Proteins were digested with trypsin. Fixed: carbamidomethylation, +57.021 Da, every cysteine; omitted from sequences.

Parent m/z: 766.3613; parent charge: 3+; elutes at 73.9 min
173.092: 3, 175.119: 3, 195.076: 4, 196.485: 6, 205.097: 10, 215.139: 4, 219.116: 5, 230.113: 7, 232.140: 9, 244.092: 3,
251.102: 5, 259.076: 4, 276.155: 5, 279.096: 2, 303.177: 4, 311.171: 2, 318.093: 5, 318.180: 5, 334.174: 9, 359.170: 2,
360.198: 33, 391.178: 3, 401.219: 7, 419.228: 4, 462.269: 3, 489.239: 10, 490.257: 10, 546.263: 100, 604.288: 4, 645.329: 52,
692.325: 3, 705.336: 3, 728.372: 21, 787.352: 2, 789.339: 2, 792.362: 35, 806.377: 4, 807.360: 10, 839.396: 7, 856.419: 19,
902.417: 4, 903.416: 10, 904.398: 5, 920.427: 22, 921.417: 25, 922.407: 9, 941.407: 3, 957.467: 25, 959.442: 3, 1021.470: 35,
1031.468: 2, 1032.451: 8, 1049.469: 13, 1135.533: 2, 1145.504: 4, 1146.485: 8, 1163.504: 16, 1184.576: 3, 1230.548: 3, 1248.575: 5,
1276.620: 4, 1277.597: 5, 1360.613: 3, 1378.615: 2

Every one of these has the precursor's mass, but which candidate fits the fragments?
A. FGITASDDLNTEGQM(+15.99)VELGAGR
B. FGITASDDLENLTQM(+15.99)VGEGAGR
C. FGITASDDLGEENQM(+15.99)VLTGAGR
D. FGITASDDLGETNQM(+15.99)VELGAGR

Answer: B

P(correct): 99%
Assignments: 546.263: y6, 645.329: y7, 1021.470: y10, 792.362: y8, 360.198: y4, 957.467: y10-CH4SO, 920.427: b9, 856.419: y9-CH4SO, 1163.504: b11, 1049.469: b10, 490.257: b5, 205.097: b2, 489.239: y5, 807.360: b8, 232.140: y2, 1146.485: b11-NH3, 401.219: b4-H2O, 230.113: int TQ, 904.398: y17++, 318.180: b3, 318.093: int SDD, 419.228: b4, 303.177: y3, 902.417: b9-H2O, 1276.620: b12, 215.139: int IT, 1145.504: b11-H2O, 244.092: int EN, 173.092: int TA, 1360.613: b13-NH3, 462.269: a5, 692.325: b7, 175.119: y1, 789.339: b8-H2O, 1031.468: b10-H2O
Another precursor seems to contribute: VAYLYDMIDYQDTTNVDEK (3+), giving 276.155: y2, 334.174: b3, 391.178: y3, 604.288: y5, 705.336: y6, 921.417: y8